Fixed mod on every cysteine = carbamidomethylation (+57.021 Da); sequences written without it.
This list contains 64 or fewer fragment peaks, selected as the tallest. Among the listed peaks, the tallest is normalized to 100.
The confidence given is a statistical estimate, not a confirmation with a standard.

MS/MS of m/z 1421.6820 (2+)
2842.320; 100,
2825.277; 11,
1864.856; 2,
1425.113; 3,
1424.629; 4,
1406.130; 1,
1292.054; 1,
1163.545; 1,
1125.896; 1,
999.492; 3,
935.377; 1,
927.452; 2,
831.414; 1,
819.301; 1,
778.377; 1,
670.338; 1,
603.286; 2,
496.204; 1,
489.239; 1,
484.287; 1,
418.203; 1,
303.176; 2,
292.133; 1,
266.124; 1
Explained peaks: none made
Peptide call: not identified
Precursor neutral mass: 2841.349 Da

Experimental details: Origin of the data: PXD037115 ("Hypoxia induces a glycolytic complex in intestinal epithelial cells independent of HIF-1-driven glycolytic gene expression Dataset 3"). The sample is from Homo sapiens. Sample details: strain: Caco-2; material: cells. Protease used: trypsin. The measurements were made on Q Exactive. Peaks come from MaxQuant's processed lists, in which most multiply charged fragments are given as 1+.